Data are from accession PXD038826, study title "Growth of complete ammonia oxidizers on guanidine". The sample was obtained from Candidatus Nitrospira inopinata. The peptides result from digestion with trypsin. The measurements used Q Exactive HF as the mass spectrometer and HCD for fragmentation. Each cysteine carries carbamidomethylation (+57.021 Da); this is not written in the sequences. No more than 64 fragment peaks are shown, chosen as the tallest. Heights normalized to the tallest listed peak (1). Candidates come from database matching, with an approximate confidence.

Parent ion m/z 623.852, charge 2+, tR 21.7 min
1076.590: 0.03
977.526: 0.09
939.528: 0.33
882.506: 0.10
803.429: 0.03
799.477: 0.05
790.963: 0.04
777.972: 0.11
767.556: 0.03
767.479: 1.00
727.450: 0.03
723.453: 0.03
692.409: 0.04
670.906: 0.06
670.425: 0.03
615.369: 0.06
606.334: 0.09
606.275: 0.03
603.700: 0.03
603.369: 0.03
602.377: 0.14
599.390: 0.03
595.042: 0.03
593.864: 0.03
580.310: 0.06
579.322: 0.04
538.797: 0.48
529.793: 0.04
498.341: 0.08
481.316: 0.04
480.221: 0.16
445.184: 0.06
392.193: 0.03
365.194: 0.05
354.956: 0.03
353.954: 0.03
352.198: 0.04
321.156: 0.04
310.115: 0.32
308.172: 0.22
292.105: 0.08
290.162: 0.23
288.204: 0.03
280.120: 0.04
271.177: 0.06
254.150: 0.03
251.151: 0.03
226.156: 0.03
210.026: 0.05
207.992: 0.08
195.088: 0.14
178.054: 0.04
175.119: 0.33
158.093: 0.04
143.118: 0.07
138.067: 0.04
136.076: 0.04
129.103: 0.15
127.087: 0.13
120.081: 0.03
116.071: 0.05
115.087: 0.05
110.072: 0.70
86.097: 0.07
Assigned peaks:
y1 +R 175.119
y2 +L 288.204
y4 +PL 498.341
y5 +T 599.390
y6 +A 670.425
y7 +P 767.479
y8 +D 882.506
y9 +G 939.528
y10 +H 1076.590
y10++ 538.797
b3 +GIH 308.172
b4 +G 365.194
b5 +D 480.221
y1-NH3 158.093
y2-NH3 271.177
y4-NH3 481.316
y10-H2O++ 529.793
b3-H2O 290.162
a2 143.118
internal HG 195.088
internal IH 251.151
internal HGD 310.115
Imm-L/I 86.097
Imm-H 110.072
Peptide call: GIHGDPATPLLR
Certainty: very high, 99%
Mods: none; Monoisotopic mass: 1245.6830 Da; Explained intensity: 69%; Backbone bonds with an ion: 9 of 11; Protein: Plastocyanin-like domain-containing protein (NITINOP_0723, A0A0S4KVS0); Location: 1057-1068; Protein's organism: Candidatus Nitrospira; Neutral mass: 1245.689 Da; Peptide ends: one end was not made by the enzyme